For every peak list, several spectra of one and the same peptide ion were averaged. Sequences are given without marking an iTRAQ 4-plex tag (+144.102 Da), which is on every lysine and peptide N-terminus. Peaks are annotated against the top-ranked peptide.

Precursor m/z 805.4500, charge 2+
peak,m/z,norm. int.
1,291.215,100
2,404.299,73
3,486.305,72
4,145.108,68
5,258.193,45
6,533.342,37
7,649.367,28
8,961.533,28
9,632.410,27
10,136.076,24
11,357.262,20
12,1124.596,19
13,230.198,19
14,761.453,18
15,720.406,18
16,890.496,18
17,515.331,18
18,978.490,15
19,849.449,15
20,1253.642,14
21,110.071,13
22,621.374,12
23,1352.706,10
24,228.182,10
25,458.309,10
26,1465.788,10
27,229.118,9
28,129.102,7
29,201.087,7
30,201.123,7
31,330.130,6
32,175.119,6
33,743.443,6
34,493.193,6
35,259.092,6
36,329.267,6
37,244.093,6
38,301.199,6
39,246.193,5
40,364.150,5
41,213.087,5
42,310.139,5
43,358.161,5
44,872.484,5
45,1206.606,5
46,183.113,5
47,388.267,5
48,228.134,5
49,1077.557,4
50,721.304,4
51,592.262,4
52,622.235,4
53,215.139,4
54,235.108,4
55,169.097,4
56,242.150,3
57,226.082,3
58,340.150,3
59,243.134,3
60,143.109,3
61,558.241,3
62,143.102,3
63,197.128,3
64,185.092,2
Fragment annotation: y1 at 291.215 | y2 at 404.299 | y3 at 533.342 | y4 at 632.410 | y5 at 761.453 | y6 at 890.496 | y7 at 961.533 | y8 at 1124.596 | y9 at 1253.642 | y10 at 1352.706 | b1 at 258.193 | b2 at 357.262 | b3 at 486.305 | b4 at 649.367 | b5 at 720.406 | b6 at 849.449 | b7 at 978.490 | b8 at 1077.557 | b9 at 1206.606 | y3-H2O at 515.331 | y5-H2O at 743.443 | y6-H2O at 872.484 | a1 at 230.198 | a2 at 329.267 | a3 at 458.309 | a4 at 621.374 | internal AE at 201.087 | internal VE-CO at 201.123 | internal EL-CO at 215.139 | internal VE at 229.118 | internal YA at 235.108 | internal EL at 243.134 | internal EE at 259.092 | internal AEE at 330.130 | internal EEV-H2O at 340.150 | internal EEV at 358.161 | internal EYA at 364.150 | internal EYAE at 493.193 | immonium Y at 136.076 | tag ion at 145.108
Sequence: LVEYAEEVELK - confident
Modified residues: only the fixed ones | Molecular formula: C68[13C]6H120N14[15N]2O23 | Theoretical neutral mass: 1608.8854 Da | Share of listed intensity explained: 87% | Residues the ladder does not order: none

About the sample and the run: Taxon: Plasmodium falciparum. The method of fragmentation was HCD.